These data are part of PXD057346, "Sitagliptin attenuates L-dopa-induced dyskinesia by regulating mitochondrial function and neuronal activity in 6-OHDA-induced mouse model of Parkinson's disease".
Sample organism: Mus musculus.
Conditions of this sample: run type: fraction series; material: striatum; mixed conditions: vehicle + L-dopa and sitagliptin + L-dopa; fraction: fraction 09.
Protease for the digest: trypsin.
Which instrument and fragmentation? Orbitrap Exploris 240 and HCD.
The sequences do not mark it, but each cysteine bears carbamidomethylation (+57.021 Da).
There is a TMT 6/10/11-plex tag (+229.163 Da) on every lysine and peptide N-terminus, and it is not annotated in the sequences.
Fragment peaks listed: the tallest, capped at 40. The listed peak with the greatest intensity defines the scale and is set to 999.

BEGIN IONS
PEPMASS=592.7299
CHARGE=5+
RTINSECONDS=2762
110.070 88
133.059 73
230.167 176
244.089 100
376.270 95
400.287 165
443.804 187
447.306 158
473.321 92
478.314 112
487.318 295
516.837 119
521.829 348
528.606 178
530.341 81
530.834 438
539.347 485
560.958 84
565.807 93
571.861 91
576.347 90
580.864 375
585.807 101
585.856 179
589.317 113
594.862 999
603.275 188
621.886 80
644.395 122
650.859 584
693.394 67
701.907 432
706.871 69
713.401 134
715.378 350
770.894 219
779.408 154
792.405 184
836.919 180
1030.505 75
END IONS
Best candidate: KVISSSQVDQEIGFNRHEAK
Reliability: confident, 99%
Monoisotopic mass: 2958.6496 Da; Precursor error: -12.3 ppm; Explained intensity: 74%; Bond coverage: 14 of 19; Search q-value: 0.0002; Protein match: E3 ubiquitin-protein ligase Praja-2 (Pja2, Q80U04); Neutral mass: 2958.613 Da; Order not shown by the fragments: K1-I3, I12-G13, F14-R16
Fragment matches: 376.270 is y1 | 447.306 is y2 | 576.347 is y3 | 713.401 is y4 | 565.807 is y7^2 | 650.859 is y9^2 | 715.378 is y10^2 | 779.408 is y11^2 | 836.919 is y12^2 | 400.287 is b3^2 | 443.804 is b4^2 | 487.318 is b5^2 | 530.834 is b6^2 | 594.862 is b7^2 | 644.395 is b8^2 | 701.907 is b9^2 | 585.807 is y8-NH3^2 | 706.871 is y10-NH3^2 | 770.894 is y11-NH3^2 | 478.314 is b5-H2O^2 | 521.829 is b6-H2O^2 | 585.856 is b7-H2O^2 | 693.394 is b9-NH3^2 | 589.317 is precursor-NH3^5 | 244.089 is int. DQ | 110.070 is immonium H | 230.167 is whole tag